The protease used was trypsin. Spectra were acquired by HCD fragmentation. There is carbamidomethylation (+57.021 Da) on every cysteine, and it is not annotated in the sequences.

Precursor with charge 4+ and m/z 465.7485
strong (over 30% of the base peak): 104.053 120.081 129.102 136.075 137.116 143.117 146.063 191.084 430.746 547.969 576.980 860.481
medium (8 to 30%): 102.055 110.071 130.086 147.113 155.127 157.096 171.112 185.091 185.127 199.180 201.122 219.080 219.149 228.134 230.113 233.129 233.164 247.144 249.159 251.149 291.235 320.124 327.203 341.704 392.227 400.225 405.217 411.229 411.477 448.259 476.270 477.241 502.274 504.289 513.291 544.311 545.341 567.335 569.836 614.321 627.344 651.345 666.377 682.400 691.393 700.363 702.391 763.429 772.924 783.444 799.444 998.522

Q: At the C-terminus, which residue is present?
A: Lysine, symbol K.

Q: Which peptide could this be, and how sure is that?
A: MSPYKDILETHLREK, probability 99%

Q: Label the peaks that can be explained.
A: 104.053 imm(M), 136.075 imm(Y), 547.969 y13³⁺, 129.102 y1-H2O, 576.980 y14³⁺, 191.084 a2, 110.071 imm(H), 627.344 y10²⁺, 691.393 y11²⁺, 772.924 y12²⁺, 102.055 imm(E), 392.227 y6²⁺, 219.080 b2, 251.149 internal HL, 545.341 y4, 513.291 y8²⁺, 147.113 y1, 783.444 y6, 504.289 y8-H2O²⁺, 411.229 y13⁴⁺, 185.091 internal SP, 157.096 internal SP-CO, 569.836 y9²⁺, 130.086 y1-NH3, 341.704 y5²⁺, 411.477 y13⁴⁺ iso1, 682.400 y5